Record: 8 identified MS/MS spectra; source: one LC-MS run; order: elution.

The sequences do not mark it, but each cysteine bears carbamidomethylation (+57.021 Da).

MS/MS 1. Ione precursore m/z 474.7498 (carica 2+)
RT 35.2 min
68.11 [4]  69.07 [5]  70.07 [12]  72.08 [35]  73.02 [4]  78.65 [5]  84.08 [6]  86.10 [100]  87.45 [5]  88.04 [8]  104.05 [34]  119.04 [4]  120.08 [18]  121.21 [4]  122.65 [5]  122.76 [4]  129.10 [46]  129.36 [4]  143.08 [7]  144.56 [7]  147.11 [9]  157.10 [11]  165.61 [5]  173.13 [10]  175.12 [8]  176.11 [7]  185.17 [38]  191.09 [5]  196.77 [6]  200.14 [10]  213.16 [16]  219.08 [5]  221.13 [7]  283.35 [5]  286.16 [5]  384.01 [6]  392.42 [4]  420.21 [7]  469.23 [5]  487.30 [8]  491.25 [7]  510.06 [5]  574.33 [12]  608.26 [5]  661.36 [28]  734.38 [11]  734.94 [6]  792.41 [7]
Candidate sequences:
- GVMSSVNVR, 0.99
PTMs: none; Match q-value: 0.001
Interpreted peaks:
y1: 175.12
y4: 487.30
y5: 574.33
y6: 661.36
y7: 792.41
b2: 157.10
a2: 129.10
Imm-V: 72.08
Imm-M: 104.05

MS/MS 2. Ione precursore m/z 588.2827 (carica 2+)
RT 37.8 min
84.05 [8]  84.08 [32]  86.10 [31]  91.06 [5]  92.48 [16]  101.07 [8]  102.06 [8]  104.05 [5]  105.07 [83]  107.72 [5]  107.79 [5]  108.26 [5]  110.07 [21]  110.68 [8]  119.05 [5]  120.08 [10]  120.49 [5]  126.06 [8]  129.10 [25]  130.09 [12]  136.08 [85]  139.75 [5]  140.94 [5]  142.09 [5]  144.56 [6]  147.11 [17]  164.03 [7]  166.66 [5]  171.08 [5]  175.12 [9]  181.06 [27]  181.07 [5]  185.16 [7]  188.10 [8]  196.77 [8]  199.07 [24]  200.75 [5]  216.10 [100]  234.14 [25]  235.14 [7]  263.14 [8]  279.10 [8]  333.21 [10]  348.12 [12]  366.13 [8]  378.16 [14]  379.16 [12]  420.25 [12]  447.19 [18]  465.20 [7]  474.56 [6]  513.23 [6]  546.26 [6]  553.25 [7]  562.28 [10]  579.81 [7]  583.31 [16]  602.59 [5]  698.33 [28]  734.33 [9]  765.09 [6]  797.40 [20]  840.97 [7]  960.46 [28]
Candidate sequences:
- SQYVDYSVSK, 0.99
PTMs: none; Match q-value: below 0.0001
Interpreted peaks:
y1: 147.11
y2: 234.14
y3: 333.21
y4: 420.25
y5: 583.31
y6: 698.33
y7: 797.40
y8: 960.46
b2: 216.10
b3: 379.16
y1-H2O: 129.10
y1-NH3: 130.09
b2-NH3: 199.07
a2: 188.10
internal-YV-CO: 235.14
internal-YV: 263.14
internal-DY: 279.10
internal-DYS-H2O: 348.12
internal-DYS: 366.13
internal-YVD: 378.16
internal-VDYS: 465.20
Imm-Q-NH3: 84.05
Imm-K-NH3: 84.08
Imm-Q: 101.07
Imm-Y: 136.08

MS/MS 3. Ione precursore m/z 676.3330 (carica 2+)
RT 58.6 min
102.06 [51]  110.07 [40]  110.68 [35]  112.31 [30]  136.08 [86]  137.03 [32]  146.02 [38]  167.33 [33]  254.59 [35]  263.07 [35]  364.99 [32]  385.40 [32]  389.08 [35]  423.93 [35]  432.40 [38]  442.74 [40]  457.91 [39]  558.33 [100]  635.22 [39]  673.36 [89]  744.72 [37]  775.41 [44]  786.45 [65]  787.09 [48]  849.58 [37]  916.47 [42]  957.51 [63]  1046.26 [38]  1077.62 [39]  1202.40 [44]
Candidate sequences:
- SGSYGNLDGGIGVR, 0.90
PTMs: none; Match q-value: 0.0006
Interpreted peaks:
y6: 558.33
y7: 673.36
y8: 786.45
y10: 957.51
Imm-Y: 136.08

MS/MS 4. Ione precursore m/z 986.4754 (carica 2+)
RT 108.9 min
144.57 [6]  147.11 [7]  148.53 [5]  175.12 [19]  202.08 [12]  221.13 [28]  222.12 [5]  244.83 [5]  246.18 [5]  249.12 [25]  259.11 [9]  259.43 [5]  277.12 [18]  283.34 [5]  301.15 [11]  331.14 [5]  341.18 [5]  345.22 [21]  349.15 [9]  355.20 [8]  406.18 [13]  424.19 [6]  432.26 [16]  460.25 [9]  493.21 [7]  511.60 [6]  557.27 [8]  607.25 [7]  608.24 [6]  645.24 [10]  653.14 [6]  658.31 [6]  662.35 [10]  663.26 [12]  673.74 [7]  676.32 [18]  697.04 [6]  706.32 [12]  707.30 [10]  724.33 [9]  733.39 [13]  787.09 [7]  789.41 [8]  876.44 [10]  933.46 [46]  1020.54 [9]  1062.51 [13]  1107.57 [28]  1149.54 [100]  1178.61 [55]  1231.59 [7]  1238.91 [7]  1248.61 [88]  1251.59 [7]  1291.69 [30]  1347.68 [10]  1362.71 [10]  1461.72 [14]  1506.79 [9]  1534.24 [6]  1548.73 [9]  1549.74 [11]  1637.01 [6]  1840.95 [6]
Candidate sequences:
- EFFSNVVSEGSLSEDAVR, 0.90
PTMs: none; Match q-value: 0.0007
Interpreted peaks:
y1: 175.12
y3: 345.22
y4: 460.25
y6: 676.32
y7: 789.41
y8: 876.44
y9: 933.46
y10: 1062.51
y11: 1149.54
y12: 1248.61
y13: 1347.68
y14: 1461.72
y15: 1548.73
b2: 277.12
b3: 424.19
b6: 724.33
y6-H2O: 658.31
y12-NH3: 1231.59
b2-H2O: 259.11
b3-H2O: 406.18
b4-H2O: 493.21
b5-H2O: 607.25
b5-NH3: 608.24
b6-H2O: 706.32
b6-NH3: 707.30
a2: 249.12
internal-SN: 202.08
internal-SNV: 301.15
internal-FSN-H2O: 331.14
internal-FSN: 349.15
y15 M+1: 1549.74

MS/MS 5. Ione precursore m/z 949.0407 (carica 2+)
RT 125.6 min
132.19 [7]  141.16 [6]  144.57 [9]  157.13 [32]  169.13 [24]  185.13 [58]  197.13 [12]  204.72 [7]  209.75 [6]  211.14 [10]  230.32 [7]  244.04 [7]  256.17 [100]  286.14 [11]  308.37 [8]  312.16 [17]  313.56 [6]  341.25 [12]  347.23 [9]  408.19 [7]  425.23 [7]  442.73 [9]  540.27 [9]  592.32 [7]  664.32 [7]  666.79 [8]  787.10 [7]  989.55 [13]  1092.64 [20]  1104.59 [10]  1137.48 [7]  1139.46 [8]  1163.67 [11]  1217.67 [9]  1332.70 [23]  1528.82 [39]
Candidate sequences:
- AIAIPVDLDSQVNTLSLK, 0.90
PTMs: none; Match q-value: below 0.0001
Interpreted peaks:
y3: 347.23
y9: 989.55
y10: 1104.59
y11: 1217.67
y12: 1332.70
y14: 1528.82
b2: 185.13
b3: 256.17
a2: 157.13
internal-PV-CO: 169.13
internal-PV: 197.13
internal-IP: 211.14
internal-PVD: 312.16
internal-PVDLD: 540.27

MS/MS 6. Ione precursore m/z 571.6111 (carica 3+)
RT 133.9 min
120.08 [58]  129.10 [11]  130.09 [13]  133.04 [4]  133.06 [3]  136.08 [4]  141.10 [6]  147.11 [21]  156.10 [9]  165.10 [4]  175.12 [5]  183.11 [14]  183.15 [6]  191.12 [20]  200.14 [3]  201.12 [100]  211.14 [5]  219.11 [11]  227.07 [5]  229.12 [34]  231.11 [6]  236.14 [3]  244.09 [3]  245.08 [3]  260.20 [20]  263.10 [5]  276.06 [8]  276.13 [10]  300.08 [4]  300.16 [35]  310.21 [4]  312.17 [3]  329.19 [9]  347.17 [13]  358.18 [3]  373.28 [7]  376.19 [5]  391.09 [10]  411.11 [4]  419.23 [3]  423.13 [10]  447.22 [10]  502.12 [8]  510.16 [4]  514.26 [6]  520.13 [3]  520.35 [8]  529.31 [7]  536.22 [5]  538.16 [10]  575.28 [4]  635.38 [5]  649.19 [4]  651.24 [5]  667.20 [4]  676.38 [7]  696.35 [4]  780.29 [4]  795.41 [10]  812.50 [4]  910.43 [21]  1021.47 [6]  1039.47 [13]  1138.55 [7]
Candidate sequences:
- DIAFQVEDCDFIIK, 0.99
PTMs: only the fixed ones; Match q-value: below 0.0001
Interpreted peaks:
y1: 147.11
y2: 260.20
y3: 373.28
y4: 520.35
y5: 635.38
y6: 795.41
y7: 910.43
y8: 1039.47
y9: 1138.55
b2: 229.12
b3: 300.16
b4: 447.22
b5: 575.28
y1-H2O: 129.10
y1-NH3: 130.09
y8-H2O: 1021.47
a2: 201.12
a4: 419.23
internal-AF-CO: 191.12
internal-AF: 219.11
internal-ED-H2O: 227.07
internal-ED: 245.08
internal-DF: 263.10
internal-DC: 276.06
internal-FQ: 276.13
internal-AFQ: 347.17
internal-DFI: 376.19
internal-DCD: 391.09
internal-CDF: 423.13
internal-EDCD: 520.13
internal-CDFI: 536.22
internal-DCDF: 538.16
Imm-F: 120.08
Imm-C(cam): 133.04

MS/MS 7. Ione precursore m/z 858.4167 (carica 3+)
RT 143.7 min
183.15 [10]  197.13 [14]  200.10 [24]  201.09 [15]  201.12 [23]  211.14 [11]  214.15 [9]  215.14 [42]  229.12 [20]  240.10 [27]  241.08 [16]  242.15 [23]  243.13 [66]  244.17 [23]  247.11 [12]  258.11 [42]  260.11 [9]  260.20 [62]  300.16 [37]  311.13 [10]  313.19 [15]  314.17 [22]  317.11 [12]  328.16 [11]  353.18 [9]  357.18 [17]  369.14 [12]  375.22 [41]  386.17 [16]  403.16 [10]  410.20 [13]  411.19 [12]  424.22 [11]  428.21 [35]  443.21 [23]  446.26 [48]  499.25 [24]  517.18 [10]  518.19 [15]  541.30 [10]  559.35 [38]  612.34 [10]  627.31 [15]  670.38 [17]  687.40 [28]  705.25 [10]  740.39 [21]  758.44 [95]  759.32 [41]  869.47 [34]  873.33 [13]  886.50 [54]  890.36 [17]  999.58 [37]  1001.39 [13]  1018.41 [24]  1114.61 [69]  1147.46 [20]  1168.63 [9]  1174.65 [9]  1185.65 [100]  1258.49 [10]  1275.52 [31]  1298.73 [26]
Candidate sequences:
- LEAESNDMQEQIADLQAQIADLK, 0.99
PTMs: none; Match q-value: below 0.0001
Interpreted peaks:
y2: 260.20
y3: 375.22
y4: 446.26
y5: 559.35
y6: 687.40
y7: 758.44
y8: 886.50
y9: 999.58
y10: 1114.61
y11: 1185.65
y12: 1298.73
b2: 243.13
b3: 314.17
b4: 443.21
b7: 759.32
b8: 890.36
b9: 1018.41
b10: 1147.46
b11: 1275.52
y6-NH3: 670.38
y8-NH3: 869.47
y11-NH3: 1168.63
b8-NH3: 873.33
b9-NH3: 1001.39
b11-NH3: 1258.49
a2: 215.14
internal-QA: 200.10
internal-EA: 201.09
internal-DL-CO: 201.12
internal-QI-CO: 214.15
internal-DL: 229.12
internal-QE-H2O: 240.10
internal-QI: 242.15
internal-QE: 258.11
internal-MQ: 260.11
internal-IAD: 300.16
internal-QIA: 313.19
internal-SND: 317.11
internal-QAQ: 328.16
internal-DLQ: 357.18
internal-QEQ: 386.17
internal-QIAD: 428.21
internal-QEQI: 499.25

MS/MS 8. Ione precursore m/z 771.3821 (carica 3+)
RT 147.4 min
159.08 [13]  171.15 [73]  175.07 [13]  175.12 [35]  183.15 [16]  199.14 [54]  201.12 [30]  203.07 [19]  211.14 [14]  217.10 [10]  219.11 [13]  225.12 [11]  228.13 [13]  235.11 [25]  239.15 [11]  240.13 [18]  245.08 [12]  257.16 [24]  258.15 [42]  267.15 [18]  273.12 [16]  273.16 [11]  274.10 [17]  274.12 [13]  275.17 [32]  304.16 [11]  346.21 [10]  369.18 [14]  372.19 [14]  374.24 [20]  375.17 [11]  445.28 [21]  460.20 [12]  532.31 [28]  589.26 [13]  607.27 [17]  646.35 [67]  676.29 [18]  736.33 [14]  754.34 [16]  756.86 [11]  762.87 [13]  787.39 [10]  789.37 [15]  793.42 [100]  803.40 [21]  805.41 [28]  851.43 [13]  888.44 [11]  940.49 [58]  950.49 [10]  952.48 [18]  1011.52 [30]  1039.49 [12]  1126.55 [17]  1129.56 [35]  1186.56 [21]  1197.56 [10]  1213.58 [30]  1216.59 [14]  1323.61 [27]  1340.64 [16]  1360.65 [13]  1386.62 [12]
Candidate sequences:
- VVFSGSLDFFSDAFFNSAVQK, 0.99
PTMs: none; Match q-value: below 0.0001
Interpreted peaks:
y2: 275.17
y3: 374.24
y4: 445.28
y5: 532.31
y6: 646.35
y7: 793.42
y8: 940.49
y9: 1011.52
y10: 1126.55
y11: 1213.58
y12: 1360.65
b2: 199.14
b3: 346.21
b8: 805.41
b9: 952.48
y2-H2O: 257.16
y2-NH3: 258.15
b8-H2O: 787.39
a2: 171.15
internal-SA: 159.08
internal-SD-CO: 175.07
internal-SL: 201.12
internal-SD: 203.07
internal-FS-H2O: 217.10
internal-AF: 219.11
internal-VQ: 228.13
internal-FS: 235.11
internal-NSA: 273.12
internal-SDA: 274.10
internal-NSAV: 372.19

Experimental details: Sample: Dicentrarchus labrax. European seabass juveniles were fed plant-based diets with four dietary methionine levels (0.77%, 1%, 1.36% and 1.66% w/w; 1% is the reference diet) for 85 days in triplicate tanks. Liver proteomes of three fish per tank (nine per diet) were compared by label-free shotgun proteomics to assess the hepatic response to methionine supplementation. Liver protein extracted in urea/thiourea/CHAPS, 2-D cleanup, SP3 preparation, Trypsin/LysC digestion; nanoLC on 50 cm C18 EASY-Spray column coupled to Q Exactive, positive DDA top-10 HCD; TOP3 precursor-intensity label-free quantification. Sample conditions: material: liver; time: 85 days of feeding. Cleavage enzyme: trypsin. Analysis was carried out on Q Exactive.